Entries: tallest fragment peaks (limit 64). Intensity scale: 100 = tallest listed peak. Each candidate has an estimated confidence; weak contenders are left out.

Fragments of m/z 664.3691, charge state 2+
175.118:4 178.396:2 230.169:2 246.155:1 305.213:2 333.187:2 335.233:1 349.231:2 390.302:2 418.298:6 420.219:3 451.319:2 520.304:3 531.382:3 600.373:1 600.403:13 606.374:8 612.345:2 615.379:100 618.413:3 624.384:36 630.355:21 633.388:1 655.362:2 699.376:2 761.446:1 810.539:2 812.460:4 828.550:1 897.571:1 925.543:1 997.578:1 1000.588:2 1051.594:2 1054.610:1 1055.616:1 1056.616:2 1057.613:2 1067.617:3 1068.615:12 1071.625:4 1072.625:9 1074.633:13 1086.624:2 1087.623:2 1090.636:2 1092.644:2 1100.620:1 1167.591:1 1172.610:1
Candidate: [+304.2071]-LLS[+79.9663]PLSSAR (0.99)
Chemical formula: C49[13C]7H100N13[15N]2O19P | Calculated mass: 1326.7233 Da | Matched intensity: 57% | From protein: Isoform 2 of Ribonucleoprotein PTB-binding 1 (RAVER1, Q8IY67-2) | Protein positions: 565-573 | Neutral mass: 1326.724 Da
Fragment ions: 175.118 -> y1 +R, 246.155 -> y2 +A, 333.187 -> y3 +S, 420.219 -> y4 +S, 630.355 -> y6 +PL, 418.298 -> b1 +[+304.2071]-L, 531.382 -> b2 +L, 612.345 -> y6-H2O, 699.376 -> y7-H3PO4, 812.460 -> y8-H3PO4, 600.403 -> b3-H3PO4, 810.539 -> b5-H3PO4, 897.571 -> b6-H3PO4, 390.302 -> a1, 615.379 -> precursor-H3PO4^2, 655.362 -> precursor-H2O^2, 305.213 -> cleaved tag

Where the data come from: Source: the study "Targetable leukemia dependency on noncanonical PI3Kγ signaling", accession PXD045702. The sample analysed here came from Homo sapiens. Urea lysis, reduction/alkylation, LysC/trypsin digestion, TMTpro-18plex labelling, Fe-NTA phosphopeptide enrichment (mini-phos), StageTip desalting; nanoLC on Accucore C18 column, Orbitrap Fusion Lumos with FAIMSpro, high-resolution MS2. Experimental condition: extract: phosphopeptide enrichment (Fe-NTA). Enzyme used for proteolysis: trypsin. Tandem mass spectra were obtained on Orbitrap Fusion Lumos by means of HCD fragmentation.